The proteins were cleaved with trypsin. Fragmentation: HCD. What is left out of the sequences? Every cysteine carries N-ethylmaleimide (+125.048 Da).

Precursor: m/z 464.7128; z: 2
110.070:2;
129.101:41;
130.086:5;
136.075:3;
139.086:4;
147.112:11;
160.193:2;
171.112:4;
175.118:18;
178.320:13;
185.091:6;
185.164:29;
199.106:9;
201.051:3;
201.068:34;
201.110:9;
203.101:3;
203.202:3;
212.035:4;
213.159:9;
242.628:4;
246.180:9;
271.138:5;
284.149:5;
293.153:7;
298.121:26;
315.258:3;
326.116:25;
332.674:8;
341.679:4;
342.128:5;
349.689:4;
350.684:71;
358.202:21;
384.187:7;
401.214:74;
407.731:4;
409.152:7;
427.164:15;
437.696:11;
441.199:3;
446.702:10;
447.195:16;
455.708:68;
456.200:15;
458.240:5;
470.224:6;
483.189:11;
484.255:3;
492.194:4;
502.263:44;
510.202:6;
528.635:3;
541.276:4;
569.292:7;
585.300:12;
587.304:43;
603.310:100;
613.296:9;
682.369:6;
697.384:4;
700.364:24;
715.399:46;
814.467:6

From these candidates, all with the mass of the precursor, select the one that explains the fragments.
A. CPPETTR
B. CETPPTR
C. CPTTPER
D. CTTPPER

Answer: C (CPTTPER).

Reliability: near certain
Peak annotations:
  171.112 internal PT-CO
  175.118 y1+
  185.091 internal TT-H2O
  199.106 internal PT
  201.068 a1+
  203.101 internal TT
  242.628 y4-H2O++
  293.153 y5-H2O++
  298.121 a2+
  326.116 b2+
  341.679 y6-H2O++
  350.684 y6++
  384.187 y3-NH3+
  401.214 y3+
  409.152 b3-H2O+
  427.164 b3+
  455.708 precursor-H2O++
  456.200 precursor-NH3++
  484.255 y4-H2O+
  502.263 y4+
  510.202 b4-H2O+
  585.300 y5-H2O+
  603.310 y5+
  700.364 y6+